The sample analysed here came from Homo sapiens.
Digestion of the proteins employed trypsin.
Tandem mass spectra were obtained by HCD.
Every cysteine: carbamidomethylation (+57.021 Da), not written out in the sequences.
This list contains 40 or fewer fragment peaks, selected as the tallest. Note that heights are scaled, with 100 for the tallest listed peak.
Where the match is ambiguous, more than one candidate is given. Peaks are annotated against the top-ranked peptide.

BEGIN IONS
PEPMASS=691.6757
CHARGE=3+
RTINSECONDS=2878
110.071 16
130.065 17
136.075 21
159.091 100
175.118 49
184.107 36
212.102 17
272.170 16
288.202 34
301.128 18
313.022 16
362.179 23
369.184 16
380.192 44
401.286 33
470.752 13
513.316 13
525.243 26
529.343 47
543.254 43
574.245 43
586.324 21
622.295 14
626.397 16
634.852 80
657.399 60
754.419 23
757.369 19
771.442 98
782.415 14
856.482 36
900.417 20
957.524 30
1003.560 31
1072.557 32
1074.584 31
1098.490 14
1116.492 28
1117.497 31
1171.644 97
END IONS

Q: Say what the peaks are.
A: 175.12 is y1 | 288.20 is y2 | 401.29 is y3 | 529.34 is y4 | 657.40 is y5 | 771.44 is y6 | 957.52 is y7 | 1072.56 is y8 | 380.19 is b3 | 543.25 is b4 | 369.18 is b6++ | 900.42 is b7 | 1116.49 is b9 | 754.42 is y6-NH3 | 470.75 is y7-NH3++ | 757.37 is y12-NH3++ | 362.18 is b3-H2O | 525.24 is b4-H2O | 622.30 is b5-H2O | 1098.49 is b9-H2O | 301.13 is int. HY | 574.25 is int. PPYTD | 110.07 is immonium H | 136.08 is immonium Y | 159.09 is immonium W | 1117.50 is b9 isotope

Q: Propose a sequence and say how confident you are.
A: {"EIHYPPYTDWNQQLLR": "99%"}

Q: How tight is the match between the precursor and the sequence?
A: The mass error is -3.0 ppm, as the calculated m/z is 691.6778.

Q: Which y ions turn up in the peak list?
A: y1, y2, y3, y4, y5, y6, y7 and y8.

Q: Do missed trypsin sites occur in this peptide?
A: None.

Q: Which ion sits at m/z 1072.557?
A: The ion observed at m/z 1072.557 is y8. It represents the last 8 residues (DWNQQLLR), charge 1+.